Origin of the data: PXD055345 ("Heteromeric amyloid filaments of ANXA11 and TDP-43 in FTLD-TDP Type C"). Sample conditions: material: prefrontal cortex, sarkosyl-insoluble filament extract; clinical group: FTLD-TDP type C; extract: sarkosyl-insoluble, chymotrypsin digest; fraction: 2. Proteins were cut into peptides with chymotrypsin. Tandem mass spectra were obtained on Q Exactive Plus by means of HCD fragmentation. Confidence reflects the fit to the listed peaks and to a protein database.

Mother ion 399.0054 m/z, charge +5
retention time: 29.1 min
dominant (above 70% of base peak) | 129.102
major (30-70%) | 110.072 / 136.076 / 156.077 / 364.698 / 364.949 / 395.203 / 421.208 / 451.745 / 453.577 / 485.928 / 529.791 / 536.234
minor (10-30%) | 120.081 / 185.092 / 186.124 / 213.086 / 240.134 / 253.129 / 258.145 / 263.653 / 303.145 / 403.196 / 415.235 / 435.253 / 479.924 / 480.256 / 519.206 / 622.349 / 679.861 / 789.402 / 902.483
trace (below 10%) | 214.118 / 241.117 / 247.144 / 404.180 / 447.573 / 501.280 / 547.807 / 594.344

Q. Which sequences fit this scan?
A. KEYDPDGKGVISKRDFH (99%)

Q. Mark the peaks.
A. {"H immonium": 110.07, "F immonium": 120.08, "Y immonium": 136.08, "y1": 156.08, "internal DP-CO": 185.09, "internal GK": 186.12, "internal DP": 213.09, "b2-H2O": 240.13, "b2-NH3": 241.12, "b2": 258.15, "y2": 303.15, "y6(2+)": 395.20, "b3-H2O": 403.20, "b3-NH3": 404.18, "y11(3+)": 415.24, "b3": 421.21, "y7(2+)": 451.75, "y12(3+)": 453.58, "y13(3+)": 485.93, "y8(2+)": 501.28, "b4-NH3": 519.21, "y9(2+)": 529.79, "b4": 536.23, "y11(2+)": 622.35, "y12(2+)": 679.86, "y6": 789.40, "y7": 902.48}

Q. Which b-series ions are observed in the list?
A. b2, b3 and b4.